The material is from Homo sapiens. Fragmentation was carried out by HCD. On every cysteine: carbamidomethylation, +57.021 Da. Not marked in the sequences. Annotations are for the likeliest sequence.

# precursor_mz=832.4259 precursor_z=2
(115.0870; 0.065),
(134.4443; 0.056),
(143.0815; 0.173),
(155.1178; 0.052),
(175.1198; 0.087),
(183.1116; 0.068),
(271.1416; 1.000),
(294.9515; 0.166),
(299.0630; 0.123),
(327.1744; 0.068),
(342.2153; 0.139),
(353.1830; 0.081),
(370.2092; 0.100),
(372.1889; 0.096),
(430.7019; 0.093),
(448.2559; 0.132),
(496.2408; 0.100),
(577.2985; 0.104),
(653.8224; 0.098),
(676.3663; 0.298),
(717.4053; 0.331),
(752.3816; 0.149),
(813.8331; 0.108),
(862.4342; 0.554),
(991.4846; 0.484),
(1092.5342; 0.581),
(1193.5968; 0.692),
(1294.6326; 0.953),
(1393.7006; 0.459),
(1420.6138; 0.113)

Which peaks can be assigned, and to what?
175.1198 -> y_1 | 448.2559 -> y_4 | 577.2985 -> y_5 | 676.3663 -> y_6 | 862.4342 -> y_7 | 991.4846 -> y_8 | 496.2408 -> y_8^2 | 1092.5342 -> y_9 | 1193.5968 -> y_10 | 1294.6326 -> y_11 | 1393.7006 -> y_12 | 143.0815 -> b_2 | 271.1416 -> b_3 | 370.2092 -> b_4 | 752.3816 -> y_13-H2O^2 | 353.1830 -> b_4-NH3 | 115.0870 -> a_2 | 342.2153 -> a_4

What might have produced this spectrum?
AAQVTTTEWVETTAR (99%)

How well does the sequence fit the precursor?
Calc. m/z 832.4179, error +9.6 ppm.